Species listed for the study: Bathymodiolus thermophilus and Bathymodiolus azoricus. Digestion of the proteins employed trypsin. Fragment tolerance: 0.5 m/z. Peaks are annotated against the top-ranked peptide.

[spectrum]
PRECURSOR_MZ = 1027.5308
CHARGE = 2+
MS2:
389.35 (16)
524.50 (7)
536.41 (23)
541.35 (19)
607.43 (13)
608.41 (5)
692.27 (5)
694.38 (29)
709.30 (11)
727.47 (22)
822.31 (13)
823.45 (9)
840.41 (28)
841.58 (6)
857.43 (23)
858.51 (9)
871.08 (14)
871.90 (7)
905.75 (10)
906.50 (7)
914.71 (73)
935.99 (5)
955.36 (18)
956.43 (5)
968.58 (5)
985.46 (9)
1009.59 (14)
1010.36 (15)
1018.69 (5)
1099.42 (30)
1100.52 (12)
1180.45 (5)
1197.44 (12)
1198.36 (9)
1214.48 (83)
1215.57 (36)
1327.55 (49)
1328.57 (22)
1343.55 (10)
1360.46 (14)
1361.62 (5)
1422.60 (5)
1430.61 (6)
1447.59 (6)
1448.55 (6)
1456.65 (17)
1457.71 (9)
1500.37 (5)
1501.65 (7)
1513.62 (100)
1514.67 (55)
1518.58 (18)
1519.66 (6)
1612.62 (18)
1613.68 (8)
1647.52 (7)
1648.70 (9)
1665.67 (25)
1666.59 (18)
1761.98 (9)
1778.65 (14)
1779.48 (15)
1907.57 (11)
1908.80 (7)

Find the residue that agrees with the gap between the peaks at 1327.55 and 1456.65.
Here the gap is 129.10, a match for glutamate (E) with its residue mass of 129.04.

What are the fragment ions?
389.35 = y3 +IEK | 536.41 = y4 +F | 607.43 = y5 +A | 694.38 = y6 +S | 857.43 = y7 +Y | 985.46 = y8 +Q | 1099.42 = y9 +N | 1214.48 = y10 +D | 1327.55 = y11 +I | 1456.65 = y12 +E | 1513.62 = y13 +G | 1612.62 = y14 +V | 871.08 = y15^2 +Q | 914.71 = y16^2 +S | 541.35 = b5 | 727.47 = b7 +GE | 840.41 = b8 +I | 955.36 = b9 +D | 1197.44 = b11 +NQ | 1360.46 = b12 +Y | 1447.59 = b13 +S | 1518.58 = b14 +A | 1665.67 = b15 +F | 1778.65 = b16 +I | 968.58 = y8-NH3 | 709.30 = b7-H2O | 822.31 = b8-H2O | 1180.45 = b11-NH3 | 1343.55 = b12-NH3 | 1430.61 = b13-NH3 | 1501.65 = b14-NH3 | 1647.52 = b15-H2O | 1648.70 = b15-NH3 | 1018.69 = p-H2O^2 | 608.41 = y5 isotope | 841.58 = b8 isotope | 858.51 = y7 isotope | 956.43 = b9 isotope | 1100.52 = y9 isotope | 1198.36 = b11 isotope | 1215.57 = y10 isotope | 1328.57 = y11 isotope | 1361.62 = b12 isotope | 1448.55 = b13 isotope | 1457.71 = y12 isotope | 1514.67 = y13 isotope | 1519.66 = b14 isotope | 1613.68 = y14 isotope | 1666.59 = b15 isotope | 1779.48 = b16 isotope

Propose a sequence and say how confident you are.
LISQVGEIDNQYSAFIEK
ID confidence: 0.99

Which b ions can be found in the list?
b5, b7, b8, b9, b11, b12, b13, b14, b15 and b16.

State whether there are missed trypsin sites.
No missed cleavages.

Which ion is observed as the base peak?
The m/z 1513.62 peak is y13, meaning the last 13 residues (GEIDNQYSAFIEK), charge 1+.

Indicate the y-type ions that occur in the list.
y3, y4, y5, y6, y7, y8, y9, y10, y11, y12, y13, y14, y15 and y16.